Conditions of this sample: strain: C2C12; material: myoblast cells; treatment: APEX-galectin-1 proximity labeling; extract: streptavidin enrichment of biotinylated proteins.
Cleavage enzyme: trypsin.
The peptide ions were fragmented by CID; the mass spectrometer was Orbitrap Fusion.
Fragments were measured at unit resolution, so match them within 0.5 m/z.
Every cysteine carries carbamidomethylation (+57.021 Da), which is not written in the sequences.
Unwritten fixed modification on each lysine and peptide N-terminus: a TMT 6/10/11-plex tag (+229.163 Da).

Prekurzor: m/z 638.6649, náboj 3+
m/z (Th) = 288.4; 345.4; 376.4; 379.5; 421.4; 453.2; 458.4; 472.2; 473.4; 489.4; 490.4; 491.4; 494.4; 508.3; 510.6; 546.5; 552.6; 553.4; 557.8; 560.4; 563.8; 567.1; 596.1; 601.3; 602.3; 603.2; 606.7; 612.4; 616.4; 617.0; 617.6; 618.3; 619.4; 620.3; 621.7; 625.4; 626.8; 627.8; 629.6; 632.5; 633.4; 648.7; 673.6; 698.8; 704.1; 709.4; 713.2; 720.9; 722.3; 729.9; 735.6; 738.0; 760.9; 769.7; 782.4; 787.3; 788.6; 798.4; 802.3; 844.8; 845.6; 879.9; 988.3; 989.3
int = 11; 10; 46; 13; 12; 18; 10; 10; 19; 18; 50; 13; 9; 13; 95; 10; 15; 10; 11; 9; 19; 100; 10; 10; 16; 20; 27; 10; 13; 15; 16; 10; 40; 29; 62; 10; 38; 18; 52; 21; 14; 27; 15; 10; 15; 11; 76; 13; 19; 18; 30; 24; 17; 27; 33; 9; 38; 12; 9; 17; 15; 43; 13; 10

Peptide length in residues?
Number of residues: 12.

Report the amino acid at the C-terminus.
It is lysine (K).

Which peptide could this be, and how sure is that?
GFGHEFDLYENK (prob. 99%)

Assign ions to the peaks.
y1 +K at 376.4, y2 +N at 490.4, y3 +E at 619.4, y4 +Y at 782.4, b5^2 at 379.5, b7^2 +FD at 510.6, b8^2 +L at 567.1, b9^2 +Y at 648.7, b10^2 +E at 713.2, y3-17 at 602.3

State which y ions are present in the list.
y1, y2, y3 and y4.